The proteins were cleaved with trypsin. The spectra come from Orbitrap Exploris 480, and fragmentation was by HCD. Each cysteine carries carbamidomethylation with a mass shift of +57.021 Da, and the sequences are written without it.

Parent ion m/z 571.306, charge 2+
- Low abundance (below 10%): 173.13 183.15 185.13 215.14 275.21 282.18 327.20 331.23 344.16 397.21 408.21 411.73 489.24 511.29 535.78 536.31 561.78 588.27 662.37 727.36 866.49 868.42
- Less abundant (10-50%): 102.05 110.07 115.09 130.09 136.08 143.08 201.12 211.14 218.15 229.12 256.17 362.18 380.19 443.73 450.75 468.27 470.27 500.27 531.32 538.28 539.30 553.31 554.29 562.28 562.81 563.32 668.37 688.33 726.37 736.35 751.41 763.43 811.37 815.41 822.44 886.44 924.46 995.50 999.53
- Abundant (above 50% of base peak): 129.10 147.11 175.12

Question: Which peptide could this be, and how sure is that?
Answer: AALAM[Oxidation]HAELAK (high)

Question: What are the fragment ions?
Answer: y1-H2O = 129.10, y1 = 147.11, immonium H = 110.07, parent-CH4SO++ = 539.30, y9++ = 500.27, y8 = 886.44, y1-NH3 = 130.09, b3 = 256.17, y6 = 668.37, y2-NH3 = 201.12, y8-CH4SO = 822.44, y2 = 218.15, y8++ = 443.73, y7 = 815.41, y9-CH4SO++ = 468.27, b2 = 143.08, a2 = 115.09, b8 = 811.37, y7-CH4SO = 751.41, b9 = 924.46, b10 = 995.50, y9 = 999.53, immonium E = 102.05, y10++ = 535.78, y8-CH4SO++ = 411.73, b4 = 327.20, y3 = 331.23, y7++ = 408.21

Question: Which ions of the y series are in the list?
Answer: y1, y2, y3, y6, y7, y8, y9 and y10.